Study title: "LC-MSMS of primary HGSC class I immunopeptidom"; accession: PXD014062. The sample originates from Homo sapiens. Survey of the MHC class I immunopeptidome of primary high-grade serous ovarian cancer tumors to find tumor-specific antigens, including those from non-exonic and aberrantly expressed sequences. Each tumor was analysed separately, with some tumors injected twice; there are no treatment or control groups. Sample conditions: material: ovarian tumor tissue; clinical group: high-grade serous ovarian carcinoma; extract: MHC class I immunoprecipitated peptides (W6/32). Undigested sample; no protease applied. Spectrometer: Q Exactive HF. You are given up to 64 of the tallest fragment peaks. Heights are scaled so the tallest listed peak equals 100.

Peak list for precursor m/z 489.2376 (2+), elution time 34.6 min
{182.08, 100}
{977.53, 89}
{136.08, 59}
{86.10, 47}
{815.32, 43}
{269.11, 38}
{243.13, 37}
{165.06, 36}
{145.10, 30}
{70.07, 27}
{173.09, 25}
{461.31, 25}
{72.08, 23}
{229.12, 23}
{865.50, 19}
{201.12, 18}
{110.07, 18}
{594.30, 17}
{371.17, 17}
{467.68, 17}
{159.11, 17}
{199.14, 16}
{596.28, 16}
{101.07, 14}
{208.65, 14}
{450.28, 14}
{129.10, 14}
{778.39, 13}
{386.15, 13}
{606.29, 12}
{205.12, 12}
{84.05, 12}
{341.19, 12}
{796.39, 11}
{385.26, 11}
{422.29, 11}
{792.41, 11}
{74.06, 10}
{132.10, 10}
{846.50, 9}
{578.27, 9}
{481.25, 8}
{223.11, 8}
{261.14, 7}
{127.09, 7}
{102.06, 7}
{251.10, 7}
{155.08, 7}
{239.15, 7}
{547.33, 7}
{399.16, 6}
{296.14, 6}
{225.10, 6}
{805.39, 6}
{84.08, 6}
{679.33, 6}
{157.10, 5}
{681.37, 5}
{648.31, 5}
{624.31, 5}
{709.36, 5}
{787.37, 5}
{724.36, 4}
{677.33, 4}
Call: ATQAHSLSY (0.99)
Mods: none
Matched intensity: 41%
Stretches of unproven order: A1-T2, H5-S6
Assigned peaks:
74.06 → Imm-T
84.05 → Imm-Q-NH3
86.10 → Imm-L/I
101.07 → Imm-Q
110.07 → Imm-H
136.08 → Imm-Y
145.10 → a2+
155.08 → b2-H2O+
173.09 → b2+
182.08 → y1+
251.10 → y2-H2O+
269.11 → y2+
296.14 → internal-AHS
578.27 → b6-H2O+
596.28 → b6+
606.29 → y5+
677.33 → y6+
681.37 → a7+
709.36 → b7+
778.39 → b8-H2O+
787.37 → y7-H2O+
796.39 → b8+
805.39 → y7+